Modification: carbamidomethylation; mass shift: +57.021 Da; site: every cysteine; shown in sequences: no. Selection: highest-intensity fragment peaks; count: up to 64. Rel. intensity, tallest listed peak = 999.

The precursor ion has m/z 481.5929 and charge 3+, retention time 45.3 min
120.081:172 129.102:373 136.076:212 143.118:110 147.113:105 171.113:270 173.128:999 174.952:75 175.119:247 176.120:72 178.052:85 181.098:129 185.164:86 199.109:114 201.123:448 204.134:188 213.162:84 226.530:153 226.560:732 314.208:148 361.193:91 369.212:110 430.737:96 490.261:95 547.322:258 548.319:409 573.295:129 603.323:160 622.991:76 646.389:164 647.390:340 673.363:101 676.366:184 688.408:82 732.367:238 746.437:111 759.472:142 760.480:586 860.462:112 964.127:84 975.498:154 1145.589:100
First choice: PTVAVDKEELWR
Probability: 99%
Could also be: nothing close
Intensity explained: 24%
Bond coverage: 10 of 11
Neutral mass: 1441.757 Da
Fragment annotation:
y1 175.119
y2 361.193
y4 603.323
y5 732.367
y6 860.462
y6++ 430.737
y7 975.498
y9 1145.589
y9++ 573.295
y11++ 673.363
b2 199.109
b4 369.212
b2-H2O 181.098
a2 171.113

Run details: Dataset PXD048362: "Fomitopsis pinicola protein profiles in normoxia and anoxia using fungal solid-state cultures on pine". In terms of species, the sample is from Fomitopsis pinicola. Protease for the digest: trypsin. The instrument was Orbitrap Exploris 480.